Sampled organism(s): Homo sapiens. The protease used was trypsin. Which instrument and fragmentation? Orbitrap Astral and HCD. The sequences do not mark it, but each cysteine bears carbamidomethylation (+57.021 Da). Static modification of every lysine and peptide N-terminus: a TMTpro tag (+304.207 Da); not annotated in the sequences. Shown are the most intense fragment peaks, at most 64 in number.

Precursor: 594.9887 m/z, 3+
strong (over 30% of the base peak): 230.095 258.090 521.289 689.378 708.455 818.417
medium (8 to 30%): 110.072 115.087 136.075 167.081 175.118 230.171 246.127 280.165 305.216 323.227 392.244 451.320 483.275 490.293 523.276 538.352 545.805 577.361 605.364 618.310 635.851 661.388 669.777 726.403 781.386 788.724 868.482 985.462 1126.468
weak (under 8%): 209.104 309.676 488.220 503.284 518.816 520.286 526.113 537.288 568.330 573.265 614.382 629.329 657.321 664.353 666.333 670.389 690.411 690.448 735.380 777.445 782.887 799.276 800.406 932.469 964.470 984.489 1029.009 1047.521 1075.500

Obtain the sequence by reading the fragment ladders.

The precursor sits at m/z 594.9887 with charge 3+, so the neutral mass is 1781.944 Da.

y-ion ladder, read starting at the C-terminus, from H2O plus a proton (19.018):
y1 451.320: +432.302 = K(+304.21)
y2 538.352: +87.032 = S
y4 708.455: +170.103 = a gap consistent with A + V, or G + L/I
y5 868.482: +160.027 = C(+57.02)
Whole peptide (MH+) minus the last y ion: 914.47 = a gap (residues unknown)

b ions read from the N-terminal end; the starting point is a proton (1.007):
b1 392.244: +391.237 = S with the terminal +304.21
b2 521.289: +129.045 = E
b4 689.378: +168.089 = a gap consistent with A + P
b5 818.417: +129.039 = E
b7 1075.500: +257.083 = a gap consistent with C(+57.02) + P, or E + Q

From b 818.417, y 868.482 and the neutral mass: 97.06 = P

Reading, N- to C-terminus: SE{168.089}EPC{170.103}SK (unresolved stretches are given as masses).

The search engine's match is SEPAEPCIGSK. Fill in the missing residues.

168.089 Da is PA, whose residues add up to 168.090.
170.103 Da is IG, whose residues add up to 170.106.
The peptide's calculated mass is 1781.948 Da.

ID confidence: almost certain, 99%
Fragment annotation: tag ion at 305.22, b1+ at 392.24, y1+ at 451.32, y6++ at 483.28, b2-H2O+ at 503.28, b2+ at 521.29, y2+ at 538.35, y3-H2O+ at 577.36, b4+ at 689.38, y4-H2O+ at 690.45, y4+ at 708.46, b5-H2O+ at 800.41, b5+ at 818.42, y5+ at 868.48, b7+ at 1075.50